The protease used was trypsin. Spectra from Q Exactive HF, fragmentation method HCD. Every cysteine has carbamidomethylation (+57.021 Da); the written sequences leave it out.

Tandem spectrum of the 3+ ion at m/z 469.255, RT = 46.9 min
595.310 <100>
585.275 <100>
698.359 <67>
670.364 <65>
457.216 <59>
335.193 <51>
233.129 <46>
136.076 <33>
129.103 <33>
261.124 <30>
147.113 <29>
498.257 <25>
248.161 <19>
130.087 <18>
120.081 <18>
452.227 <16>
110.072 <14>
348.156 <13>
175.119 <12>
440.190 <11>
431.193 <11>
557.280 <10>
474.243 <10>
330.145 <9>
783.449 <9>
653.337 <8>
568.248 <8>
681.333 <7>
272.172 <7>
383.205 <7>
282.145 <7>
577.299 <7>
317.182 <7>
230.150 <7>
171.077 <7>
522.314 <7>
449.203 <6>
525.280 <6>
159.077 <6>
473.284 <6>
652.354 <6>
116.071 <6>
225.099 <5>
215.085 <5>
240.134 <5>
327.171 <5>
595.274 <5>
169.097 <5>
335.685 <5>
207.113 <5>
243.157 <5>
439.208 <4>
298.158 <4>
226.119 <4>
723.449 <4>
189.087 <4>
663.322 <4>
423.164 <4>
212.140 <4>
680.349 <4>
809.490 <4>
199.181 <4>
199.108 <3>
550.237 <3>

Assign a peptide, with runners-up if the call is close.
QRGDQLIPYSTK
Match confidence: very high

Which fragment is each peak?
147.113 = y1, 248.161 = y2, 335.193 = y3, 498.257 = y4, 595.310 = y5, 298.158 = y5++, 457.216 = b4, 585.275 = b5, 698.359 = b6, 129.103 = y1-H2O, 130.087 = y1-NH3, 230.150 = y2-H2O, 116.071 = y2-NH3++, 317.182 = y3-H2O, 577.299 = y5-H2O, 439.208 = b4-H2O, 440.190 = b4-NH3, 568.248 = b5-NH3, 680.349 = b6-H2O, 681.333 = b6-NH3, 557.280 = a5, 670.364 = a6, 171.077 = internal ST-H2O, 189.087 = internal ST, 233.129 = internal PY-CO, 261.124 = internal PY, 330.145 = internal PYS-H2O, 348.156 = internal PYS, 449.203 = internal PYST, 136.076 = immonium Y

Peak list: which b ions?
b4, b5 and b6.

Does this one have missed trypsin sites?
Yes; the enzyme missed 1, after R2.

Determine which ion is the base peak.
Ion: y5. m/z: 595.310. Corresponds to the last 5 residues (PYSTK), charge 1+.

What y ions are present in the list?
y1, y2, y3, y4 and y5.